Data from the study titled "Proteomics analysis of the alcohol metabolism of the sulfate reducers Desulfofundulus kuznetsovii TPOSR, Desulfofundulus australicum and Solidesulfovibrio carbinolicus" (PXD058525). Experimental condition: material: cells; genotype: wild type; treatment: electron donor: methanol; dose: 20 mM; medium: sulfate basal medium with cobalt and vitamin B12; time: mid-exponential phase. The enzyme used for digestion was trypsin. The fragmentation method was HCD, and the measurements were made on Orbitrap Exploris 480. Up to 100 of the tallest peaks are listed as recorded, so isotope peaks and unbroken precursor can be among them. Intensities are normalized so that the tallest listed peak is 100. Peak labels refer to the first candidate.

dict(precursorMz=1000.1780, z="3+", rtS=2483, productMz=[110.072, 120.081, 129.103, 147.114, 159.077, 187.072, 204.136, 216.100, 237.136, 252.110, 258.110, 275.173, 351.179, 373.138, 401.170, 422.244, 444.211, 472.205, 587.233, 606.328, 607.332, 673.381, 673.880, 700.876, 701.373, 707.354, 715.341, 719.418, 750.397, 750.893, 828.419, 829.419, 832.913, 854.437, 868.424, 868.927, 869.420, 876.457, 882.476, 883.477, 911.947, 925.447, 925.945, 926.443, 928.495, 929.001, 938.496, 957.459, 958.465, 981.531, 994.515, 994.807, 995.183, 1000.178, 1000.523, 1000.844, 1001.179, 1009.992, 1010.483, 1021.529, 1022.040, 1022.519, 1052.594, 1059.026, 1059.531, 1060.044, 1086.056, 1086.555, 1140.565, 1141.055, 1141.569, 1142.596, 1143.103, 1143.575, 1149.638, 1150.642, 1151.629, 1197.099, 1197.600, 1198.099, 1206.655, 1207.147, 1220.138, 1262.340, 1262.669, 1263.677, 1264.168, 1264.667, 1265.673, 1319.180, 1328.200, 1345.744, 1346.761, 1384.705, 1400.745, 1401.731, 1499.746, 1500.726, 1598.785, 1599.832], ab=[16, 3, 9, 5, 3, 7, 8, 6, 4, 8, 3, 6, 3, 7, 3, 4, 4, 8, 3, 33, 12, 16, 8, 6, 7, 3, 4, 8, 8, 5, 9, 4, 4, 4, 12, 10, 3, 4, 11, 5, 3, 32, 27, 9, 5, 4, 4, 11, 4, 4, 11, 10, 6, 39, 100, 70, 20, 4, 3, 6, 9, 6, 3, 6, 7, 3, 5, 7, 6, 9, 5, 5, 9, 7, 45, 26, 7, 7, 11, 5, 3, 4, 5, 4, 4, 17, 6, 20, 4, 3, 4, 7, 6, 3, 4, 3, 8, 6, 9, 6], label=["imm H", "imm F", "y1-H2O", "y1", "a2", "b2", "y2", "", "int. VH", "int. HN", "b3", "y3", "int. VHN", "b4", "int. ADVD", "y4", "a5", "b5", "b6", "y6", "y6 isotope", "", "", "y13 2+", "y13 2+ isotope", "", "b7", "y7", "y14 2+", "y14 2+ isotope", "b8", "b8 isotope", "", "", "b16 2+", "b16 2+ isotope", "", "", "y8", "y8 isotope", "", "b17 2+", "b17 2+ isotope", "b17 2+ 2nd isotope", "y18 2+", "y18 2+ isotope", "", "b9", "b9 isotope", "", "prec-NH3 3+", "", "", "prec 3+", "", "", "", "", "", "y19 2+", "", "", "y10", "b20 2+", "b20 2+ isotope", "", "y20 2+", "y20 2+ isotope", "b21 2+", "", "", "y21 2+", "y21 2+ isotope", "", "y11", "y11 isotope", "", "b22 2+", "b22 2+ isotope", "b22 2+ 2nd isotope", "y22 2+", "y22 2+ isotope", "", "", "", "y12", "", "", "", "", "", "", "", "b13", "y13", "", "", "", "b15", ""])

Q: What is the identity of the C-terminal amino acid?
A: It is lysine (K).

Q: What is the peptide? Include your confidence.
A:
  GEADVDKLEWGALN(+0.98)VHNPAVYLPSFAGK [0.95]

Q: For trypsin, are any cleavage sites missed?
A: The chain stayed uncut after K7, which makes 1.

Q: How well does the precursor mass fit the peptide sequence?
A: Theoretical m/z 1000.1697; mass error +8.3 ppm.

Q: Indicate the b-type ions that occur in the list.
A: b2, b3, b4, b5, b6, b7, b8, b9, b13, b15, b16, b17, b20, b21 and b22.